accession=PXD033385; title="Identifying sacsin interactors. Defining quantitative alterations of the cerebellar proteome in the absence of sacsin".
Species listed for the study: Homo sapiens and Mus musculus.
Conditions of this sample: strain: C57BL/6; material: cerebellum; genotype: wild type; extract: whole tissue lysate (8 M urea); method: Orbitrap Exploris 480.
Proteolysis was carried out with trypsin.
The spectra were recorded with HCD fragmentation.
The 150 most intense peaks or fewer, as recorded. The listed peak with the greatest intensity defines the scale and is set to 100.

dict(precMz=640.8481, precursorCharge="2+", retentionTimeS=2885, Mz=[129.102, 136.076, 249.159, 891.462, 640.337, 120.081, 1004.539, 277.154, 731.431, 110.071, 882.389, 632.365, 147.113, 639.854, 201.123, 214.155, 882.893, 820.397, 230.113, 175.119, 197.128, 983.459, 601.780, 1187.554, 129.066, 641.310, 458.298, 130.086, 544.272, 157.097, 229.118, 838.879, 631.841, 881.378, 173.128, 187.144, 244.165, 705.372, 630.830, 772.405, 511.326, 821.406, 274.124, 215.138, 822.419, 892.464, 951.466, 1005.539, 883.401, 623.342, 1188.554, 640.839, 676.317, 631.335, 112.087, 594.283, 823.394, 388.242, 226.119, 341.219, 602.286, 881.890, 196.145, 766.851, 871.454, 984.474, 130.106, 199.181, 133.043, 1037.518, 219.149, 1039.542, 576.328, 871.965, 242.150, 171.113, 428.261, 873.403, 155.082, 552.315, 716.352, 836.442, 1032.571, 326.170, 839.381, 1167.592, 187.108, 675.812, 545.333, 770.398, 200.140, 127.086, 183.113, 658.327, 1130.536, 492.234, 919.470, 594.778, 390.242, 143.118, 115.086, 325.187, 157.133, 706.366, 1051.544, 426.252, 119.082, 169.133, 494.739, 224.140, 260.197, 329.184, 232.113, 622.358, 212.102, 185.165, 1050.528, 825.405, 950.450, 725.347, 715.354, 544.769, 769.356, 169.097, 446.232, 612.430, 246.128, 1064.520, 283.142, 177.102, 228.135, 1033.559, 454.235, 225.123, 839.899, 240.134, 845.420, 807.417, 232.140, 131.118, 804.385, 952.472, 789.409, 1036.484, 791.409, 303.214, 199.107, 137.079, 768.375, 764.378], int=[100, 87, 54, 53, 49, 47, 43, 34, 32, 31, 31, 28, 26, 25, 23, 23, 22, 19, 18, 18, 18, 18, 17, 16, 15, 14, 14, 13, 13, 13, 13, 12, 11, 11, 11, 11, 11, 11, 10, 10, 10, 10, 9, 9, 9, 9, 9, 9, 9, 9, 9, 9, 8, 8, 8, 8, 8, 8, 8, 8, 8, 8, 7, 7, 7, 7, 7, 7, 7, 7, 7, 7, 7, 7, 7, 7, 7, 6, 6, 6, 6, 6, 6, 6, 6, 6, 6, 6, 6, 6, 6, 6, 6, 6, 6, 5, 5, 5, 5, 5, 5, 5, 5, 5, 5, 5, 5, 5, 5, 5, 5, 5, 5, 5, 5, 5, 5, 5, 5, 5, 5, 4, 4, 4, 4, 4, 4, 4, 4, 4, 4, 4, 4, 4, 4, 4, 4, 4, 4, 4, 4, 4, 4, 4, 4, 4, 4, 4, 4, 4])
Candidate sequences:
1) LYLC[Carbamidomethyl]VSSPTIK, probability 0.99
Mods: carbamidomethylation on C4
Chemical formula: C58H97N13O17S
Theoretical neutral mass: 1279.6846 Da
Bond coverage: 9 of 10
Precursor neutral mass: 1279.682 Da
Assigned peaks: 147.113 (y1), 260.197 (y2), 458.298 (y4), 545.333 (y5), 632.365 (y6), 731.431 (y7), 891.462 (y8), 446.232 (y8²⁺), 1004.539 (y9), 1167.592 (y10), 277.154 (b2), 390.242 (b3), 823.394 (b7), 129.102 (y1-H2O), 130.086 (y1-NH3), 249.159 (a2), 631.841 (p-H2O²⁺), 133.043 (immonium C(cam)), 136.076 (immonium Y), 130.106 (y1-H2O 13C), 137.079 (immonium Y 13C), 892.464 (y8 13C), 1005.539 (y9 13C)
Likely also present: QITQVYGFYDEC[Carbamidomethyl]LRK, 3+, precursor 640.65. Ions: 242.150 (b2), 303.214 (y2), 576.328 (y4), 705.372 (y5), 820.397 (y6), 983.459 (y7), 1130.536 (y8), 1187.554 (y9)